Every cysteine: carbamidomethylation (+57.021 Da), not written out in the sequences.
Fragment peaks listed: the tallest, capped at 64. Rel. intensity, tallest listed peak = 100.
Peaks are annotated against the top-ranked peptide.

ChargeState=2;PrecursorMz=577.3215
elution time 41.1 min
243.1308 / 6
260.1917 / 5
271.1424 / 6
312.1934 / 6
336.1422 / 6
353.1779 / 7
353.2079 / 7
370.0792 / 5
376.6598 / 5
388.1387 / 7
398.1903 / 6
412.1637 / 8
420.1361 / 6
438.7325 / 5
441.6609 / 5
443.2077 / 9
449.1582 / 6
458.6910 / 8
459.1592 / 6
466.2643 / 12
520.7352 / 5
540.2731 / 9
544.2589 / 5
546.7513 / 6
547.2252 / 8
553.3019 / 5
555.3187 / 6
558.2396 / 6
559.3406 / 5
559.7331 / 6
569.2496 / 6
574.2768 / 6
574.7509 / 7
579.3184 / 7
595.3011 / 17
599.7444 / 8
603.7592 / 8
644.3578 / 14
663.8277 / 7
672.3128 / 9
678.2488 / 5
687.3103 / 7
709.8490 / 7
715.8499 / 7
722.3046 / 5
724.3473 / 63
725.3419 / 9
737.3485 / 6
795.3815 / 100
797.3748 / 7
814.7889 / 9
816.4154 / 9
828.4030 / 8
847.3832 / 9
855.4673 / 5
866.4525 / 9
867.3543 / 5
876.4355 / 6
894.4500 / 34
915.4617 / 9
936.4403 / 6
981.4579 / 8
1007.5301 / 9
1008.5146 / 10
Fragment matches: no assignments
Candidate: no reliable match

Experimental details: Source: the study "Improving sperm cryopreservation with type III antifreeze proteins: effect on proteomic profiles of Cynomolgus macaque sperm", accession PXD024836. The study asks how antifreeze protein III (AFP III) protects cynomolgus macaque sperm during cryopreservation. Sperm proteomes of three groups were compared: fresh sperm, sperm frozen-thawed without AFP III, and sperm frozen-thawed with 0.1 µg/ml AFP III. Sample details: organism: Macaca fascicularis; material: sperm. Proteins were subjected to digestion with trypsin. The experiment used timsTOF Pro as its mass spectrometer.